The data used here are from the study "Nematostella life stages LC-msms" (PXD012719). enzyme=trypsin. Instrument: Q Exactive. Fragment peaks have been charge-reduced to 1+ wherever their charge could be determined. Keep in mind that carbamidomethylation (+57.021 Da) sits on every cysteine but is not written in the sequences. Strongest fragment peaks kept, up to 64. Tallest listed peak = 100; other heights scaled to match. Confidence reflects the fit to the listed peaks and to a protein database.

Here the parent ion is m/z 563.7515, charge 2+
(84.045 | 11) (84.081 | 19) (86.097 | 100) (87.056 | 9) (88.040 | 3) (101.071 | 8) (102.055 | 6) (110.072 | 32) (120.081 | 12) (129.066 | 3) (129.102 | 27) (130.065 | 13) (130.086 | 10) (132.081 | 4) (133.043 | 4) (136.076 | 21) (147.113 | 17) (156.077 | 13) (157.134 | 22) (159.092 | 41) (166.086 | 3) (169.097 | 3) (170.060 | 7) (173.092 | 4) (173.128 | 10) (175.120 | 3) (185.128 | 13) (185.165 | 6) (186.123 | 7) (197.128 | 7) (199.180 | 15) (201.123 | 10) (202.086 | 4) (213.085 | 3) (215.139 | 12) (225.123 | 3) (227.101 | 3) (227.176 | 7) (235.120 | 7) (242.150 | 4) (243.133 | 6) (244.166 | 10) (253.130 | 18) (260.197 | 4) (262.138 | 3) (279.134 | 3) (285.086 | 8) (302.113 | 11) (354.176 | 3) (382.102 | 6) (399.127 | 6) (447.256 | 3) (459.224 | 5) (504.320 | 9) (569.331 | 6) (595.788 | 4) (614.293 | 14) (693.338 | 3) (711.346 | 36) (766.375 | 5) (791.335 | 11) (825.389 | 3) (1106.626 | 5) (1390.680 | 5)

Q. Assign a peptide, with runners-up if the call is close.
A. WDNPPYTPH
Assignment confidence: almost certain
Could also be: none

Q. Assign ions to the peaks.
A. N immonium at 87.056, D immonium at 88.040, H immonium at 110.072, Y immonium at 136.076, y1 at 156.077, W immonium at 159.092, y2-H2O at 235.120, y2 at 253.130, b2 at 302.113, y3 at 354.176, b3-NH3 at 399.127, int PPYT at 459.224, y5 at 614.293, y6-H2O at 693.338, y6 at 711.346, y7 at 825.389

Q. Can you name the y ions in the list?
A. y1, y2, y3, y5, y6 and y7.

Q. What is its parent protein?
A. P-type domain-containing protein (NEMVEDRAFT_v1g165897, A7S392), residues 465 to 473.